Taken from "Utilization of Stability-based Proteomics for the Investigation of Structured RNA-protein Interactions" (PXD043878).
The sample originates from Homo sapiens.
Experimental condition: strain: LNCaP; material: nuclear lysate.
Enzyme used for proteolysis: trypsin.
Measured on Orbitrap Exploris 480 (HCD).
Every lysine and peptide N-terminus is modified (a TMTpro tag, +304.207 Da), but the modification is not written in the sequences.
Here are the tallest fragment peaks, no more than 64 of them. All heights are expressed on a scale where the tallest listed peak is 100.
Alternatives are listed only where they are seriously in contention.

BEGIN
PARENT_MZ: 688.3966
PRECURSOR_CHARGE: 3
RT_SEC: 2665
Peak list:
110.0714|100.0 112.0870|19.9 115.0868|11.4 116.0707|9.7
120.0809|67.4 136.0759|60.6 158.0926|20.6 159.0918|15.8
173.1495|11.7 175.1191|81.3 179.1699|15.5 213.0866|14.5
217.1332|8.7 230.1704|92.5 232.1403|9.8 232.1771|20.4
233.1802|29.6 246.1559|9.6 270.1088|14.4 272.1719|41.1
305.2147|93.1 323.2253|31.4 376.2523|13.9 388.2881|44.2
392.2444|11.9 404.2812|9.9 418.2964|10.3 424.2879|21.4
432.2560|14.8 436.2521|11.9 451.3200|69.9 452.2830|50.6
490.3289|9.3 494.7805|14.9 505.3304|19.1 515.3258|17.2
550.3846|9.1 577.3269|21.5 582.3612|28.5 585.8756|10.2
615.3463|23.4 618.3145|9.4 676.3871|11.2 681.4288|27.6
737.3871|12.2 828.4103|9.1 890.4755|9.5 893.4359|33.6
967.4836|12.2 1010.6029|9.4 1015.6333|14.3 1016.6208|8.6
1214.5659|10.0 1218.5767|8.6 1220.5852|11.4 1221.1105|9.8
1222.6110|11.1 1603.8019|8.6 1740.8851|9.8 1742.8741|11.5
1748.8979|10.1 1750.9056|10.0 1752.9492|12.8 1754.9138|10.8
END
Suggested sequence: FYYDGKVMK
Confidence: almost certain, 99%
Modified residues: only the fixed ones; Molecular formula: C79[13C]21H154N14[15N]6O23S; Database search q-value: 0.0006; From protein: DNA topoisomerase 1 (TOP1, P11387); Position in protein: 240-248; Organism: Homo sapiens; Order not shown by the fragments: Y3-D4, G5-K6
Peaks accounted for: whole tag at 305.2147, y1 at 451.3200, immonium F at 120.0809, immonium Y at 136.0759, b1 at 452.2830, b4 at 893.4359, y2 at 582.3612, y3 at 681.4288, b2 at 615.3463, a1 at 424.2879, y5^2 at 585.8756